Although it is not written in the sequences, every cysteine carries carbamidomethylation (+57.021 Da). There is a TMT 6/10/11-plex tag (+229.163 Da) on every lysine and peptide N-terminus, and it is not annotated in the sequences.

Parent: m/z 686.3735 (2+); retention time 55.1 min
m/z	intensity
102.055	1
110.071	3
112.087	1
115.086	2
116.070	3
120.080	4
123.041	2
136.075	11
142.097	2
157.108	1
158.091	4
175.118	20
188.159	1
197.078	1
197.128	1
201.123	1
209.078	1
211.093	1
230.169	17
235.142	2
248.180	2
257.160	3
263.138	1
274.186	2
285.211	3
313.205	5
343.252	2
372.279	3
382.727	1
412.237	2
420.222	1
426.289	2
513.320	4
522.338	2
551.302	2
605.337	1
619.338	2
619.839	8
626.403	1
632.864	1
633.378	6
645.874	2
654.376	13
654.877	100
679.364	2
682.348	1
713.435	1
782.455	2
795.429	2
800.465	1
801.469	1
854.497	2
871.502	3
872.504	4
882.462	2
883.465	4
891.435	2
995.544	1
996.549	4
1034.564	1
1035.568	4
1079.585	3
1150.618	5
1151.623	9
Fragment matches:
- 175.118: y1 +R
- 274.186: y2 +V
- 682.348: y6
- 795.429: y7 +I
- 882.462: y8 +S
- 995.544: y9 +L
- 157.108: y1-H2O
- 158.091: y1-NH3
- 257.160: y2-NH3
- 420.222: y3-NH3
- 426.289: b2-CH4SO
- 513.320: b3-CH4SO
- 626.403: b4-CH4SO
- 713.435: b5-CH4SO
- 800.465: b6-CH4SO
- 871.502: b7-CH4SO
- 1034.564: b8-CH4SO
- 654.376: precursor-CH4SO++
- 112.087: imm. R-NH3
- 136.075: imm. Y
- 230.169: cleaved tag
Candidate: M(+15.99)LSISSAYVR [99%]
Chemical formula: C57[13C]4H103N14[15N]O18S
Calculated monoisotopic mass: 1370.7431 Da
Error: -7.7 ppm
Explained intensity: 31%
Source protein: E3 ubiquitin-protein ligase RNF213 (Rnf213, E9Q555)
Measured neutral mass: 1370.732 Da
Order not fixed by the main ion series: S5-Y8

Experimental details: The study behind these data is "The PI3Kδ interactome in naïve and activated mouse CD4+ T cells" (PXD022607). Sample species: Mus musculus. Sample conditions: material: CD4+ T cell blasts; extract: streptavidin affinity purification; mixed: p110δ-AviTag vs control pull-down, unstimulated vs TCR-stimulated. Proteins were subjected to digestion with trypsin. Instrument: Q Exactive Plus (fragmentation by HCD).